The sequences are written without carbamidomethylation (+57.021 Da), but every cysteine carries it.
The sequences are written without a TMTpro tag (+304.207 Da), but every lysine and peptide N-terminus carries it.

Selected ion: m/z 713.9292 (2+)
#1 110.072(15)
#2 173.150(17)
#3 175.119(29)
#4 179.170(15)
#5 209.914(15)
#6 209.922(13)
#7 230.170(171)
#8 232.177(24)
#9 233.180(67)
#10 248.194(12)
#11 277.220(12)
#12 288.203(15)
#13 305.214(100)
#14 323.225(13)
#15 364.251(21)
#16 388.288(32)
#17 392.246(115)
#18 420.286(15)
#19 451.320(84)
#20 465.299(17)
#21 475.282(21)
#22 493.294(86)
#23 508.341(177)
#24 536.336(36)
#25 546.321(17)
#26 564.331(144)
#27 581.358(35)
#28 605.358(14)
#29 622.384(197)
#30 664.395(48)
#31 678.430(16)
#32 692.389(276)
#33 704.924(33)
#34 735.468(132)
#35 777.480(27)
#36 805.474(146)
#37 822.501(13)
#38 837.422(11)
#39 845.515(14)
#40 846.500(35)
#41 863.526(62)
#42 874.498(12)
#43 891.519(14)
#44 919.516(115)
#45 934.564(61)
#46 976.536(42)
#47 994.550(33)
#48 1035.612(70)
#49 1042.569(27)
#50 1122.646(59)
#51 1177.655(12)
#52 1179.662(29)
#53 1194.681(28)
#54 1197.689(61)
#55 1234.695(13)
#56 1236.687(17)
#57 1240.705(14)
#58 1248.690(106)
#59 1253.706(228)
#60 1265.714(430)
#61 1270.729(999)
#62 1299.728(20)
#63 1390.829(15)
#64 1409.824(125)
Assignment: STAQLNGK 99%
Error: +0.1 ppm | Share of listed intensity explained: 43% | Bond coverage: 7 of 7 | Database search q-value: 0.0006 | Species: Python bivittatus | Observed mass: 1425.844 Da | Order taken from the database: none
Ion assignments: 451.32 = y1, 508.34 = y2, 622.38 = y3, 735.47 = y4, 863.53 = y5, 934.56 = y6, 1035.61 = y7, 392.25 = b1, 493.29 = b2, 564.33 = b3, 692.39 = b4, 805.47 = b5, 919.52 = b6, 976.54 = b7, 605.36 = y3-NH3, 846.50 = y5-NH3, 475.28 = b2-H2O, 546.32 = b3-H2O, 364.25 = a1, 465.30 = a2, 536.34 = a3, 664.40 = a4, 777.48 = a5, 891.52 = a6, 704.92 = precursor-H2O++, 305.21 = intact tag

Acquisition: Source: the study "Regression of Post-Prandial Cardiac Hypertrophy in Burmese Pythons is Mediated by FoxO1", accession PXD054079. The material is from Python bivittatus. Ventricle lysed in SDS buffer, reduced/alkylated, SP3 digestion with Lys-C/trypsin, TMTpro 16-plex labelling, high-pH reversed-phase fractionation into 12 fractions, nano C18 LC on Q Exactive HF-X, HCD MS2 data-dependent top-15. Conditions of this sample: material: heart ventricle tissue; mixed: pooled feeding timepoints (TMT multiplex). Proteins were subjected to digestion with trypsin. For these measurements the instrument was Q Exactive HF-X. Fragment peaks have been charge-reduced to 1+ wherever their charge could be determined.